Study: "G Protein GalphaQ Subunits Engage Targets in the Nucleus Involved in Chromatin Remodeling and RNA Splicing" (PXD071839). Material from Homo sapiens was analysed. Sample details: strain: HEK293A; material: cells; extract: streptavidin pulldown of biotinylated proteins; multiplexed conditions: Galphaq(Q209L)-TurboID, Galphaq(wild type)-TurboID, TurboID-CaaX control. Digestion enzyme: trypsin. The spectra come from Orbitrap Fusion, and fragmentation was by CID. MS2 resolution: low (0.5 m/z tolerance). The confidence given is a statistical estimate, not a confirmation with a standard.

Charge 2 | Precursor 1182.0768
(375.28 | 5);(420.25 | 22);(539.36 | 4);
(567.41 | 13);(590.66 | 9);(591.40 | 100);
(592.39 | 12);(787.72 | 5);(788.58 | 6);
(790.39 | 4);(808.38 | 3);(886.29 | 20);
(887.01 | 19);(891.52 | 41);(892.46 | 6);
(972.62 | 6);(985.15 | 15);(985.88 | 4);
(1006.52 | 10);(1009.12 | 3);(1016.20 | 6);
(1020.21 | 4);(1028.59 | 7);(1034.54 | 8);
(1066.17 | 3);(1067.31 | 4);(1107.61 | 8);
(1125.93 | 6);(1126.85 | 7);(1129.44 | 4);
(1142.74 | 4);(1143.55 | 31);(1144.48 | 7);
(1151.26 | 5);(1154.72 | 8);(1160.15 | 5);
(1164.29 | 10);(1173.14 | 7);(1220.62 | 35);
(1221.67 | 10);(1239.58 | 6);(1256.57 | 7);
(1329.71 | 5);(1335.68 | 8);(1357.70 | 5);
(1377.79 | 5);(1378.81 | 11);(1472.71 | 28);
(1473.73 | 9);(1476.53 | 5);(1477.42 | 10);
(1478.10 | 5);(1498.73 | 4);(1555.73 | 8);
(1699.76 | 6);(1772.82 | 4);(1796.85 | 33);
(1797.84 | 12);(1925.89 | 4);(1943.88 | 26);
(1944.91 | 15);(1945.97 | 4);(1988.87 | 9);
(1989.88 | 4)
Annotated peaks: 375.28 [y3+], 420.25 [b1+], 539.36 [a2+], 567.41 [b2+], 808.38 [b5+], 891.52 [y8+], 892.46 [y8+ isotope], 972.62 [y18++], 1006.52 [y9+], 1028.59 [b7+], 1107.61 [y10+], 1143.55 [b8+], 1144.48 [b8+ isotope], 1173.14 [p-H2O++], 1220.62 [y11+], 1221.67 [y11+ isotope], 1239.58 [b9-NH3+], 1256.57 [b9+], 1329.71 [a10+], 1335.68 [y12+], 1357.70 [b10+], 1472.71 [b11+], 1473.73 [b11+ isotope], 1498.73 [y13+], 1555.73 [y14+], 1699.76 [y16+], 1796.85 [y17+], 1797.84 [y17+ isotope], 1925.89 [y18-H2O+], 1943.88 [y18+], 1944.91 [y18+ isotope], 1988.87 [b16+], 1989.88 [b16+ isotope]
Best hit: [TMTpro]-DFPGSGYDLTDTTQADLSR (confidence 99%)
Mods: a TMTpro tag on the N-terminus; Elemental formula: C95[13C]7H156N24[15N]2O38; Precursor mass error: +6.0 ppm; Bonds covered: 11 of 18; Source protein: Leucine-rich repeat and calponin homology domain-containing protein 2 (LRCH2, Q5VUJ6)